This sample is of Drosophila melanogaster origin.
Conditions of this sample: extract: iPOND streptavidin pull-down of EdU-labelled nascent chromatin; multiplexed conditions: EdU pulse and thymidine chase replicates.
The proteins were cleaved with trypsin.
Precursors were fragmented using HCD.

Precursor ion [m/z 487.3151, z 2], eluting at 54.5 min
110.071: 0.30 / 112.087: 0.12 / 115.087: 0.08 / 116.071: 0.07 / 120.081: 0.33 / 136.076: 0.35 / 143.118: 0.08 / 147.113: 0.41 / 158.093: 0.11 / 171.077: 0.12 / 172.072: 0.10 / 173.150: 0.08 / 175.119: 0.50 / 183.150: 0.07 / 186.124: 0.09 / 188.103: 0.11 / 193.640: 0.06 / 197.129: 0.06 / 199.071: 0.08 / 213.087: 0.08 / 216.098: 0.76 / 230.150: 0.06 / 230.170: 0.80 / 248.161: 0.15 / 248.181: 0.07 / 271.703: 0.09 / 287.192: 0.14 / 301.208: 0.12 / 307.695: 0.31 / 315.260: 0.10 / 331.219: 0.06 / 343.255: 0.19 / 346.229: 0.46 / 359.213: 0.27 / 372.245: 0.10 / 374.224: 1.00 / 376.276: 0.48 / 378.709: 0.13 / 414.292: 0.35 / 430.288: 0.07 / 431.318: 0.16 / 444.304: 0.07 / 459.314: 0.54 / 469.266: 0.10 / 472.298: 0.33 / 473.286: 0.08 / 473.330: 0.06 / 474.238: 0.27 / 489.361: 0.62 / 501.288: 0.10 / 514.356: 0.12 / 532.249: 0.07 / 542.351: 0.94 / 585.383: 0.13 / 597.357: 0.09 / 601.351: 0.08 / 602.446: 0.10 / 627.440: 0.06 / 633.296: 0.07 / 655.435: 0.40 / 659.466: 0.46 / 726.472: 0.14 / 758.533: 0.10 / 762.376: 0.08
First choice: TNVGILK[+229.1629], confident
Calculated mass: 972.6171 Da; Error: -1.5 ppm; Explained intensity: 25%; Source protein: Desmoglein-1 (DSG1, Q02413); Species: Homo sapiens; Observed mass: 972.616 Da; Order not fixed by the main ion series: T1-N2
Peak labels: 188.103 is a2, 199.071 is b2-NH3, 216.098 is b2, 230.170 is tag ion, 376.276 is y1, 489.361 is y2, 602.446 is y3, 659.466 is y4, 758.533 is y5